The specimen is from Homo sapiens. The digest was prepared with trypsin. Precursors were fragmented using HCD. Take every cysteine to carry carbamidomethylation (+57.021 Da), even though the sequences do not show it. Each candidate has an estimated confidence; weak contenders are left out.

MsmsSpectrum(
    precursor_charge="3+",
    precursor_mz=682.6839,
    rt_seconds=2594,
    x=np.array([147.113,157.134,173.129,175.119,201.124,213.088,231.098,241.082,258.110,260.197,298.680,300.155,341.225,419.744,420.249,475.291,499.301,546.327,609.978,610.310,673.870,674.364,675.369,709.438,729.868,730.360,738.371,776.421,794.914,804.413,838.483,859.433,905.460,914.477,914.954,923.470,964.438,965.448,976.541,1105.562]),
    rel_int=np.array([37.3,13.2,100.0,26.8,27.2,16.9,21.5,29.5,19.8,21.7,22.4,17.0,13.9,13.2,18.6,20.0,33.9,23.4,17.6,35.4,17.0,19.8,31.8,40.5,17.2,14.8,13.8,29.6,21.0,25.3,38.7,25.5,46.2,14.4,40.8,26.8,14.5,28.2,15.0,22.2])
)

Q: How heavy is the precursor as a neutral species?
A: A neutral mass of 2045.030 Da follows from (m/z − 1.00728) × 3.

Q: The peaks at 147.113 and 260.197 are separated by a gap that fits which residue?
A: The gap comes to 113.084. The residue that fits is leucine or isoleucine (L/I), residue mass 113.084.

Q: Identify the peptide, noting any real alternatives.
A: LRTAGPLESSETEEASQLK
Posterior probability: 0.99

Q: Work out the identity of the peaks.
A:
m/z 905.460: y8
m/z 709.438: b7
m/z 838.483: b8
m/z 147.113: y1
m/z 499.301: b5
m/z 675.369: y6
m/z 804.413: y7
m/z 546.327: y5
m/z 298.680: b6²⁺
m/z 260.197: y2
m/z 475.291: y4
m/z 419.744: b8²⁺

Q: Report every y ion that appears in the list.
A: y1, y2, y4, y5, y6, y7 and y8.

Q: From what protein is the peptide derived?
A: Ribosome-binding protein 1 (RRBP1, Q9P2E9), residues 1332 to 1350.